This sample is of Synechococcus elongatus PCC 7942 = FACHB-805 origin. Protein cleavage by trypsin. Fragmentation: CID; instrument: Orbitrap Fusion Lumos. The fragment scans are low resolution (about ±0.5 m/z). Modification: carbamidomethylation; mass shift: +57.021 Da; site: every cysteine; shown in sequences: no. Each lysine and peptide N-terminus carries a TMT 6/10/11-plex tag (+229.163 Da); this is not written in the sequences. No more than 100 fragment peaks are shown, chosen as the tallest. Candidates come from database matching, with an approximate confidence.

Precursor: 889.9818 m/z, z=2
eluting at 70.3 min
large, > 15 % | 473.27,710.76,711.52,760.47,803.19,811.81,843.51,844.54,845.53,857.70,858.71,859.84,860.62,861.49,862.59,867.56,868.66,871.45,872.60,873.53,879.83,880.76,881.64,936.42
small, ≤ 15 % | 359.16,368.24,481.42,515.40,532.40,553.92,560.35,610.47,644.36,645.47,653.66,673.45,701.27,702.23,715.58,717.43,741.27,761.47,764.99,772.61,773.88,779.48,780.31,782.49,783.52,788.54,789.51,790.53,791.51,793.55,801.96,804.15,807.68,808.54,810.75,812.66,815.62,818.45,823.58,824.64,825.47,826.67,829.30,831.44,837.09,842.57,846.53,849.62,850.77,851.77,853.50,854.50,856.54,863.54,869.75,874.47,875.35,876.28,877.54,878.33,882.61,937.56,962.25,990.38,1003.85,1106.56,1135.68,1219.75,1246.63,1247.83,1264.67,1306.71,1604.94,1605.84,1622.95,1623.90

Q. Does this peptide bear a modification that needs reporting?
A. None to report.

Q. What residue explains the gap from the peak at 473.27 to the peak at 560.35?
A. Gap 87.08: serine (S), residue mass 87.03.

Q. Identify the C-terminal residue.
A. Residue: arginine (R).

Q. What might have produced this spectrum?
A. EREYEAVLSLGQR
Certainty: confident, 99%

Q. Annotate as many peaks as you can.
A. y4 = 473.27, y5 = 560.35, y6 = 673.45, y7 = 772.61, y8 = 843.51, y10 = 1135.68, y11 = 1264.67, b1 = 359.16, b2 = 515.40, b3 = 644.36, b5 = 936.42, b7 = 1106.56, b8 = 1219.75, b9 = 1306.71, b12 = 1604.94, b12++ = 803.19, y8-H2O = 825.47, y11-H2O = 1246.63, b4-H2O = 789.51, b4-NH3 = 790.53, b6-NH3 = 990.38, a4 = 779.48, precursor-H2O++ = 880.76, y8 isotope = 844.54, b5 isotope = 937.56, y11-H2O isotope = 1247.83, b12 isotope = 1605.84

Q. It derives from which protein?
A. Uncharacterized protein (Synpcc7942_0682, Q31QF5), residues 77 to 89; it is shared, with other genes numbering 1.

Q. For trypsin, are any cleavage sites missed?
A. Yes, 1; the enzyme did not cut after R2.

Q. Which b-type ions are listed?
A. b1, b2, b3, b5, b7, b8, b9 and b12.

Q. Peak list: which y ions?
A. y4, y5, y6, y7, y8, y10 and y11.